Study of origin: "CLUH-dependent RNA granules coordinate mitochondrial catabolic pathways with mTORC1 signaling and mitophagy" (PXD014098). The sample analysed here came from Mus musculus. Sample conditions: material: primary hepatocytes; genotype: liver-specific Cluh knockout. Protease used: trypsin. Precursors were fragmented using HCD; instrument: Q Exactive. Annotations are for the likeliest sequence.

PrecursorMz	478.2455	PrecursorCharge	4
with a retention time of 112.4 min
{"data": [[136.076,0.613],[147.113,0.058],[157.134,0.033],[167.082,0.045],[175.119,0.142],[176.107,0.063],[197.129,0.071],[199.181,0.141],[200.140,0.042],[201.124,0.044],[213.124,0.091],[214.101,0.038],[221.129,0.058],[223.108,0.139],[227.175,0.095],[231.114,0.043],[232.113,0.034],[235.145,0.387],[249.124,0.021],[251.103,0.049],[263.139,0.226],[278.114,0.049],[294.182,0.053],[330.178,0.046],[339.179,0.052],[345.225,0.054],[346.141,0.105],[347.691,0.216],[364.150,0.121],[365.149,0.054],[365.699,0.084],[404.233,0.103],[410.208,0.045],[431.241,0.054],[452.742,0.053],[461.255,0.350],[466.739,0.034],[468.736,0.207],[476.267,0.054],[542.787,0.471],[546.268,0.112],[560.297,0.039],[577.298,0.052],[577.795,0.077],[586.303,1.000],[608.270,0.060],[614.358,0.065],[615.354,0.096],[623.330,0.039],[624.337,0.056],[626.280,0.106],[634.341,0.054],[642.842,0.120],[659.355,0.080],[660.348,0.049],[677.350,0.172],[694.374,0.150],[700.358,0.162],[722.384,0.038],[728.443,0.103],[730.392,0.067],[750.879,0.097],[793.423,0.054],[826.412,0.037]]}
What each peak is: [(175.119, "y1"), (694.374, "y5"), (347.691, "y5^2"), (404.233, "y6^2"), (461.255, "y7^2"), (542.787, "y8^2"), (586.303, "y9^2"), (642.842, "y10^2"), (700.358, "y11^2"), (750.879, "y12^2"), (263.139, "b2"), (410.208, "b3"), (626.280, "b5"), (677.350, "y5-NH3"), (339.179, "y5-NH3^2"), (452.742, "y7-NH3^2"), (577.298, "y9-H2O^2"), (577.795, "y9-NH3^2"), (608.270, "b5-H2O"), (235.145, "a2"), (201.124, "internal-IS"), (221.129, "internal-FT-CO"), (223.108, "internal-SY-CO"), (231.114, "internal-FT-H2O"), (249.124, "internal-FT"), (251.103, "internal-SY"), (278.114, "internal-YN"), (346.141, "internal-FTD-H2O"), (364.150, "internal-FTD"), (365.149, "internal-SYN"), (136.076, "imm Y")]
What it could be:
#1 YVFTDISYNIPHRER	0.99
Modifications: none; Formula: C87H128N24O25; Calculated mass: 1908.9482 Da; Mass error: +2.4 ppm; Cleavages seen: 10 of 14; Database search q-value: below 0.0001; Protein: Small ribosomal subunit protein mS22 (Mrps22, Q9CXW2); Location: 155-169; Protein's organism: Mus musculus; Stretches of unproven order: Y1-V2, P11-E14